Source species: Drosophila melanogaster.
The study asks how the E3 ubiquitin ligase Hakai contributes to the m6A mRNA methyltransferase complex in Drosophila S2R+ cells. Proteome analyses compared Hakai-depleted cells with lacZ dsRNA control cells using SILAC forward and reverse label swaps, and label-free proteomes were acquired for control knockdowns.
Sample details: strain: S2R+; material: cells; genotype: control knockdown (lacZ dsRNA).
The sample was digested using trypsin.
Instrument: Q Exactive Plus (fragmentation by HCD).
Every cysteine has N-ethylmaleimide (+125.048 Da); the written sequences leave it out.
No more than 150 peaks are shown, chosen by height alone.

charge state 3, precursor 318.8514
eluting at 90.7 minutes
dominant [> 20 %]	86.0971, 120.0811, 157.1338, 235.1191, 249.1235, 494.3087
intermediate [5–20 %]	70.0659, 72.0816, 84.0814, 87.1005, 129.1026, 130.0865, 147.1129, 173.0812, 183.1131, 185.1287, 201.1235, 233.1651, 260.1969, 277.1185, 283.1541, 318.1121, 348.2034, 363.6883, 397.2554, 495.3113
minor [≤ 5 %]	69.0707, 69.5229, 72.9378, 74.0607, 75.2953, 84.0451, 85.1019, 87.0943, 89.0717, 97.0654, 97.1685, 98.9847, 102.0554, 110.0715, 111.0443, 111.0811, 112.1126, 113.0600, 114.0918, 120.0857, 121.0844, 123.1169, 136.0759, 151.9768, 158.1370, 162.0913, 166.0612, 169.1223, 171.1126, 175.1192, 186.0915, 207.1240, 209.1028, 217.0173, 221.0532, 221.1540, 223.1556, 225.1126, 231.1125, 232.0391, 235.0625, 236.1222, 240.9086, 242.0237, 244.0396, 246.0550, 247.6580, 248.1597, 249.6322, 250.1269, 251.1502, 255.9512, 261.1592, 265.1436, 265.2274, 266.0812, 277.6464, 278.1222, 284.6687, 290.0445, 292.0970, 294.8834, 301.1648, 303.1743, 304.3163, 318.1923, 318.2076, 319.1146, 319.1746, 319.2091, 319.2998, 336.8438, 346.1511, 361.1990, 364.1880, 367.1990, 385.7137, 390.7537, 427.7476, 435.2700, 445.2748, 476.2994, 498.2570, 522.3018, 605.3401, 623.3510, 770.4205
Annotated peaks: 147.11 (y_1 +K), 74.06 (y_1++), 260.20 (y_2 +L), 397.26 (y_3 +H), 494.31 (y_4 +P), 247.66 (y_4++), 623.35 (y_5 +E), 770.42 (y_6 +F), 385.71 (y_6++), 185.13 (b_2 +AI), 129.10 (y_1-H2O), 130.09 (y_1-NH3), 476.30 (y_4-H2O), 605.34 (y_5-H2O), 303.17 (y_5-H2O++), 157.13 (a_2), 207.12 (internal PH-CO), 223.16 (internal HL-CO), 233.17 (internal IF-CO), 235.12 (internal PH), 249.12 (internal FE-CO), 251.15 (internal HL), 261.16 (internal IF), 277.12 (internal FE), 348.20 (internal PHL), 70.07 (imm P), 84.05 (imm E-H2O), 84.08 (imm K-NH3), 86.10 (imm L/I), 102.06 (imm E), 110.07 (imm H), 120.08 (imm F), 87.10 (imm L/I isotope), 121.08 (imm F isotope), 158.14 (a_2 isotope), 236.12 (internal PH isotope), 248.16 (y_4++ isotope), 250.13 (internal FE-CO isotope), 278.12 (internal FE isotope), 495.31 (y_4 isotope)
Proposed peptide: AIFEPHLK
Estimated probability: 0.99
Runners-up: none close
Elemental formula: C46H71N11O11; Monoisotopic mass: 953.5335 Da; Error: -1.1 ppm; Intensity explained: 73%; Backbone bonds with an ion: 6 of 7; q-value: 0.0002; Neutral mass: 953.532 Da